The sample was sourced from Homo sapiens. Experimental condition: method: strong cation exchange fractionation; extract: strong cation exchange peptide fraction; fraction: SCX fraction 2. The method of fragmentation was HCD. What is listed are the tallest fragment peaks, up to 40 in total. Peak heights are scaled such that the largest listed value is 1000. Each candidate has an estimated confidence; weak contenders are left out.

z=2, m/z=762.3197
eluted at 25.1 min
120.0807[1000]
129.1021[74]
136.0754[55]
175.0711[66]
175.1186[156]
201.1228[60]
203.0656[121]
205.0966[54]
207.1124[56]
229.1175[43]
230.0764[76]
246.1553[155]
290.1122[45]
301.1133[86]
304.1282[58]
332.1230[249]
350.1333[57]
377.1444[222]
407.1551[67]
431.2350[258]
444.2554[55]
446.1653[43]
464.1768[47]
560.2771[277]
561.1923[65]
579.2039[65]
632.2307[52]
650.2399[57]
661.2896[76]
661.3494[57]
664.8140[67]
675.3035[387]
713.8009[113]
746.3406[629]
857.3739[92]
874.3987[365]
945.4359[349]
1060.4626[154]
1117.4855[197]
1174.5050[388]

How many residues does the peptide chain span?
The peptide has 15 residues.

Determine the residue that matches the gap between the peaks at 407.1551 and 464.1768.
They sit 57.0217 apart, and that matches glycine (G) (residue mass 57.0215).

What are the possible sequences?
DSFGGDAQADEGQAR [very high, 99%]

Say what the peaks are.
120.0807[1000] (imm(F))
129.1021[74] (unassigned)
136.0754[55] (unassigned)
175.0711[66] (a(2))
175.1186[156] (y(1))
201.1228[60] (unassigned)
203.0656[121] (b(2))
205.0966[54] (int(FG))
207.1124[56] (unassigned)
229.1175[43] (unassigned)
230.0764[76] (int(GGD))
246.1553[155] (y(2))
290.1122[45] (unassigned)
301.1133[86] (int(GGDA))
304.1282[58] (unassigned)
332.1230[249] (b(3)-H2O)
350.1333[57] (b(3))
377.1444[222] (int(FGGD))
407.1551[67] (b(4))
431.2350[258] (y(4))
444.2554[55] (unassigned)
446.1653[43] (b(5)-H2O)
464.1768[47] (b(5))
560.2771[277] (y(5))
561.1923[65] (b(6)-H2O)
579.2039[65] (b(6))
632.2307[52] (b(7)-H2O)
650.2399[57] (b(7))
661.2896[76] (y(13)^2)
661.3494[57] (unassigned)
664.8140[67] (unassigned)
675.3035[387] (y(6))
713.8009[113] (unassigned)
746.3406[629] (y(7))
857.3739[92] (y(8)-NH3)
874.3987[365] (y(8))
945.4359[349] (y(9))
1060.4626[154] (y(10))
1117.4855[197] (y(11))
1174.5050[388] (y(12))

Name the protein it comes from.
DNA replication licensing factor MCM5 (MCM5, P33992), residues 13 to 27.

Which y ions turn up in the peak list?
y1, y2, y4, y5, y6, y7, y8, y9, y10, y11, y12 and y13.

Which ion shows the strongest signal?
m/z 120.0807, ion imm(F), the immonium ion of phenylalanine.